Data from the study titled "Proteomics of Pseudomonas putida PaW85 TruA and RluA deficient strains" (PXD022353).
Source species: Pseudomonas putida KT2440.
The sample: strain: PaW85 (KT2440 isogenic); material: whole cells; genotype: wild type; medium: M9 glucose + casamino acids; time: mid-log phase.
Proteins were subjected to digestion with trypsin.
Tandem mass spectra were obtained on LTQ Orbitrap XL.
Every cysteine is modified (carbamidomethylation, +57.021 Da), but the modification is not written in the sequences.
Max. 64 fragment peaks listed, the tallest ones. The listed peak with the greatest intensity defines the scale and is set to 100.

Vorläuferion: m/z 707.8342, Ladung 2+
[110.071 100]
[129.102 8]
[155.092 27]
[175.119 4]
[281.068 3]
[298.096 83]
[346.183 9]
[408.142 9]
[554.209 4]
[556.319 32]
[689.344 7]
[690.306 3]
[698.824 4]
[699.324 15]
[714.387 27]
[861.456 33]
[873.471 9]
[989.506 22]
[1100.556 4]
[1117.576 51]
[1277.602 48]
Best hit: HCQQFGTPIGNR
Estimated confidence: high
Could also be: nothing close
Chemical formula: C59H91N21O18S; Calculated mass: 1413.6572 Da; Precursor mass error: -2.3 ppm; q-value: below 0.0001; Species: Pseudomonas putida; Precursor neutral mass: 1413.654 Da; Order not shown by the fragments: G6-T7, P8-I9, G10-N11
Ions assigned: imm. H 110.071, y1 175.119, b2 298.096, y3 346.183, b3-H2O 408.142, b4 554.209, y5 556.319, p-H2O 2+ 698.824, p-NH3 2+ 699.324, y7 714.387, y8 861.456, y9 989.506, y10-NH3 1100.556, y10 1117.576, y11 1277.602